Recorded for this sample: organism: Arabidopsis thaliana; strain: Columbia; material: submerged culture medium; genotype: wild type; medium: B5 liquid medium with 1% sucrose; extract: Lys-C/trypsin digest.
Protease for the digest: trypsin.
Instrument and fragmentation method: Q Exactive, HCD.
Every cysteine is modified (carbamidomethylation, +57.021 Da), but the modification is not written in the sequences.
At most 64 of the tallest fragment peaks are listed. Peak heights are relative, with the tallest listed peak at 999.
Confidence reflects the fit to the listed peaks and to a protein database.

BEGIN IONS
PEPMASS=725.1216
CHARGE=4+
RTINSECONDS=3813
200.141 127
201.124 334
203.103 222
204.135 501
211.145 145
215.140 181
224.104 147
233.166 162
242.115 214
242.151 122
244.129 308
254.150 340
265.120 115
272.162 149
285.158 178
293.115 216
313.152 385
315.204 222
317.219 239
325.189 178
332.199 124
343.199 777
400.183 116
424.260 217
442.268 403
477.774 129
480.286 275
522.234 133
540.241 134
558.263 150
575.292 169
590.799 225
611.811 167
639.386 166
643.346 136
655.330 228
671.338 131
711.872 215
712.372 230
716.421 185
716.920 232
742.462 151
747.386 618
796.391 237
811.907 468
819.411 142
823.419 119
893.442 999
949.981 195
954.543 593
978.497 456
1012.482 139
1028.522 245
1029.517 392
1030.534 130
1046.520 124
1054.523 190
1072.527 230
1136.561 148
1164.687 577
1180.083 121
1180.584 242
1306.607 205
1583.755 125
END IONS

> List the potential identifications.
* VTAAVPSGASTGIYEALELRDGGSDYLGK	99%

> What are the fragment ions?
201.124 is b2, 204.135 is y2, 224.104 is int(PSG-H2O), 242.115 is int(PSG), 242.151 is int(AAV), 244.129 is int(TAA), 254.150 is b3-H2O, 265.120 is int(YE-CO), 272.162 is b3, 293.115 is int(YE), 313.152 is int(PSGA), 315.204 is a4, 317.219 is y3, 325.189 is b4-H2O, 343.199 is b4, 400.183 is int(PSGAS), 424.260 is b5-H2O, 442.268 is b5, 480.286 is y4, 590.799 is y11²⁺, 655.330 is y12²⁺, 711.872 is y13²⁺, 712.372 is y13²⁺ M+1, 747.386 is y14²⁺, 796.391 is y8, 811.907 is y15²⁺, 819.411 is y24³⁺, 893.442 is y16²⁺, 949.981 is y17²⁺, 978.497 is y18²⁺, 1072.527 is y20²⁺, 1136.561 is y22²⁺, 1180.083 is y23²⁺, 1180.584 is y23²⁺ M+1

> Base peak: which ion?
At m/z 893.442: y16²⁺, corresponding to the last 16 residues (YEALELRDGGSDYLGK), charge 2+.